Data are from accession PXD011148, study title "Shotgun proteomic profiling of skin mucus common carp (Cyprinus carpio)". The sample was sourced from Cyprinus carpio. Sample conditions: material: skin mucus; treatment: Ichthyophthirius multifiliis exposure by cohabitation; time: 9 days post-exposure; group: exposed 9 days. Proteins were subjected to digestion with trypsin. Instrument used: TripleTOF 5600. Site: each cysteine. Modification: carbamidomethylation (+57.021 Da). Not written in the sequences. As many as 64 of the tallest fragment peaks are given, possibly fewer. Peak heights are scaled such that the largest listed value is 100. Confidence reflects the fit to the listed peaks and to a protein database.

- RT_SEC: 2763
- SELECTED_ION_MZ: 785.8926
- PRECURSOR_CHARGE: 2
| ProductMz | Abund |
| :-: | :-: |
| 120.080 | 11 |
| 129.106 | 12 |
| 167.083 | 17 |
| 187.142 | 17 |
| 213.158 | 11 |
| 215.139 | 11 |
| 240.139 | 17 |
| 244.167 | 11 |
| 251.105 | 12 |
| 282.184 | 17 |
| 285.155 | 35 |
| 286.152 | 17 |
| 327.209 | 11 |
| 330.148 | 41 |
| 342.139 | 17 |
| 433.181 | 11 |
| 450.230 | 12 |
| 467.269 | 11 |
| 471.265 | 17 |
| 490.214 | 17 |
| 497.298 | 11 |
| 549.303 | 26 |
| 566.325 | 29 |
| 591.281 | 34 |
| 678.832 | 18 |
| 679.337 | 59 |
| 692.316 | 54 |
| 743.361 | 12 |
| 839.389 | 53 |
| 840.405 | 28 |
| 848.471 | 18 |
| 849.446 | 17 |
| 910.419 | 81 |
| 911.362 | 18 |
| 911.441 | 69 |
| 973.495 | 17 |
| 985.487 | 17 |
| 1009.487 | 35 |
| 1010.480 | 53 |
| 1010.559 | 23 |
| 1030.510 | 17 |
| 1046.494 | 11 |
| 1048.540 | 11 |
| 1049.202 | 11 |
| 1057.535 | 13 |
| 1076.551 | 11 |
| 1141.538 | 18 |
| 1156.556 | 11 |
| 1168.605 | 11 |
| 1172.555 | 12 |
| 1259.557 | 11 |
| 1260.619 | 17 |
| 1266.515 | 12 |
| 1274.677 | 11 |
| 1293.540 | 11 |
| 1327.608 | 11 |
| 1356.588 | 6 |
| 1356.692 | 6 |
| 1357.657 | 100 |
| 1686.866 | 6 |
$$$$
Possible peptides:
* ITPSYVAFTTEGER (confidence 0.99)
Share of listed intensity explained: 26%
Cleavages seen: 7 of 13
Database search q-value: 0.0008
Assignments: 120.080 [F immonium], 187.142 [a2], 215.139 [b2], 286.152 [y2-H2O], 591.281 [y5], 678.832 [y12(2+)], 692.316 [y6], 839.389 [y7], 910.419 [y8], 1009.487 [y9], 1172.555 [y10]